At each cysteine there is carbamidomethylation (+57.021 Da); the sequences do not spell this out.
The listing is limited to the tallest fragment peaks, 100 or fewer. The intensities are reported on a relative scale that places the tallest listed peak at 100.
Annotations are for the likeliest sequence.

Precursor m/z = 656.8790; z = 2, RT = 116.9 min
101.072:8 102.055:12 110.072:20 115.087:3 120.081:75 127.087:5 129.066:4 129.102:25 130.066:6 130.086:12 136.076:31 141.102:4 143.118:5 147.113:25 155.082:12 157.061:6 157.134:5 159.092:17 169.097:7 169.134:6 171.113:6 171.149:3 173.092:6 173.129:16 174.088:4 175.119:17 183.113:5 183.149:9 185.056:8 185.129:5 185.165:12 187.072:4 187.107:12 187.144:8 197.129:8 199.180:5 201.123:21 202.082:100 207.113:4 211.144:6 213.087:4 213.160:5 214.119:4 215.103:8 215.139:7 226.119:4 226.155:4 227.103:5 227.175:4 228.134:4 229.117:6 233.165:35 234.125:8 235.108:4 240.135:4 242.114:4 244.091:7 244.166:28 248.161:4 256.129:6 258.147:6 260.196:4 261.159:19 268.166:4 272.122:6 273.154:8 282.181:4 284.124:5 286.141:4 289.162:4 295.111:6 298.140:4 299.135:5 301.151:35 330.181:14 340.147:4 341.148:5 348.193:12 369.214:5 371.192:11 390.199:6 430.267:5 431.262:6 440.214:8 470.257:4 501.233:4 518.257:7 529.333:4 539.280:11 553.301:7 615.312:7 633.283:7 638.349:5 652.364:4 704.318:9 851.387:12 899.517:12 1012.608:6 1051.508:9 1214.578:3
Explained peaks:
129.102 → y1-H2O
130.086 → y1-NH3
147.113 → y1
174.088 → a2
185.056 → b2-NH3
202.082 → b2
226.155 → y2-H2O
244.166 → y2
272.122 → internal GDV
273.154 → a3
284.124 → b3-NH3
286.141 → internal IGD
301.151 → b3
371.192 → internal GDVV
430.267 → y4
529.333 → y5
899.517 → y9
1012.608 → y10
Rank 1: SNVIGDVVVSVPK (0.99)
Mods: none; Molecular formula: C58H101N15O19; Precursor error: +2.8 ppm; Protein: Major facilitator superfamily (MFS) profile domain-containing protein (CELE_F11A5.9, O17785); Residues: 491-503; Species: Caenorhabditis elegans; Residues the ladder does not order: S1-N2, G5-V8, S10-V11

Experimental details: Species listed for the study: Caenorhabditis elegans and Homo sapiens. Digest: trypsin. Fragmentation: HCD; instrument: Q Exactive HF.